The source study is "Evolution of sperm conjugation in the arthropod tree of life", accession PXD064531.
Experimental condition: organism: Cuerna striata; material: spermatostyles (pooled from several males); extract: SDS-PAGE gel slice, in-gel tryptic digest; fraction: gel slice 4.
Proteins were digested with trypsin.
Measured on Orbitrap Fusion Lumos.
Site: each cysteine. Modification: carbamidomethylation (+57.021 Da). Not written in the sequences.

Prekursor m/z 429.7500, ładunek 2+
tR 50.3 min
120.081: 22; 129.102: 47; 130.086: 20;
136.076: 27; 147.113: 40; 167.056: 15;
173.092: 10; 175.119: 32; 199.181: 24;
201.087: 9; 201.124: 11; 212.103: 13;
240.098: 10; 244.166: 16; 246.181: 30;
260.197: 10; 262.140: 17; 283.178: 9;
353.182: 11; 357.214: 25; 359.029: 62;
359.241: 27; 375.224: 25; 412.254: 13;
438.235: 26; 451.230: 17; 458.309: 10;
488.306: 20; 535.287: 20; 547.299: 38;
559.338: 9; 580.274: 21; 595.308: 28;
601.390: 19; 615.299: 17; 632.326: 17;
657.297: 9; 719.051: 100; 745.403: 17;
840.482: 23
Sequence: QELIEVK, very high, 99%
Modified residues: none
Molecular formula: C38H67N9O13
Calculated mass: 857.4858 Da
Explained intensity: 30%
Bond coverage: 5 of 6
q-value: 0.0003
Measured neutral mass: 857.485 Da
Peak assignments:
120.081: 22 n/a; 129.102: 47 y1-H2O; 130.086: 20 y1-NH3;
136.076: 27 n/a; 147.113: 40 y1; 167.056: 15 n/a;
173.092: 10 n/a; 175.119: 32 n/a; 199.181: 24 n/a;
201.087: 9 n/a; 201.124: 11 n/a; 212.103: 13 n/a;
240.098: 10 b2-H2O; 244.166: 16 n/a; 246.181: 30 y2;
260.197: 10 n/a; 262.140: 17 n/a; 283.178: 9 n/a;
353.182: 11 b3-H2O; 357.214: 25 y3-H2O; 359.029: 62 n/a;
359.241: 27 n/a; 375.224: 25 y3; 412.254: 13 n/a;
438.235: 26 n/a; 451.230: 17 n/a; 458.309: 10 n/a;
488.306: 20 y4; 535.287: 20 n/a; 547.299: 38 n/a;
559.338: 9 n/a; 580.274: 21 n/a; 595.308: 28 b5-H2O;
601.390: 19 y5; 615.299: 17 n/a; 632.326: 17 n/a;
657.297: 9 n/a; 719.051: 100 n/a; 745.403: 17 n/a;
840.482: 23 n/a